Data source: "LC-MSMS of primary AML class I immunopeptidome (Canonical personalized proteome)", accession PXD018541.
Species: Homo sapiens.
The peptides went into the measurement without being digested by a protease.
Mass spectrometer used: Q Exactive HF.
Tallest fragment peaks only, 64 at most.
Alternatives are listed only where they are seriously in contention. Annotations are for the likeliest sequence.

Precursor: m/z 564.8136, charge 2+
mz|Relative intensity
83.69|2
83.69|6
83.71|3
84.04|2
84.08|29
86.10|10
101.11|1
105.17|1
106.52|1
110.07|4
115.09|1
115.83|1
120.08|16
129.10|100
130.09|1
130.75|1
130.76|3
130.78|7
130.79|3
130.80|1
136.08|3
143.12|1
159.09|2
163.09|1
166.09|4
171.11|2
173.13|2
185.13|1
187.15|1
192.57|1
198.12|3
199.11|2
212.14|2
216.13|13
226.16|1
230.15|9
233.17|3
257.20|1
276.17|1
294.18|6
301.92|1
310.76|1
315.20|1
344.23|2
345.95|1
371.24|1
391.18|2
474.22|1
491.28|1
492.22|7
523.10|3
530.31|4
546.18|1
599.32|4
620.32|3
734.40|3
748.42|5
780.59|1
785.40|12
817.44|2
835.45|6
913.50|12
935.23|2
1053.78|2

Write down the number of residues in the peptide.
Number of residues: 9.

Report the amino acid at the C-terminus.
F, phenylalanine.

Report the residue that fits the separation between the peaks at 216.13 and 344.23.
The separation is 128.10, consistent with lysine (K) at residue mass 128.09.

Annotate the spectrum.
ion	m/z
K-NH3 immonium	84.08
K immonium	101.11
F immonium	120.08
W immonium	159.09
y1	166.09
b2-H2O	198.12
b2-NH3	199.11
b2	216.13
y2-H2O	276.17
y2	294.18
b3	344.23
int. WGF	391.18
b4	530.31
y5	599.32
b6	734.40
y6	785.40
b7-H2O	817.44
b7	835.45
y7	913.50

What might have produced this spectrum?
SKKWGFTKF
Match probability: 99%
Competing matches: none in contention

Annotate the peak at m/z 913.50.
m/z 913.50 corresponds to y7, i.e. the last 7 residues (KWGFTKF), charge 1+.

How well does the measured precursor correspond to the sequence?
We calculate m/z 564.8137, so the error is -0.1 ppm.

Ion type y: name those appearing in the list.
y1, y2, y5, y6 and y7.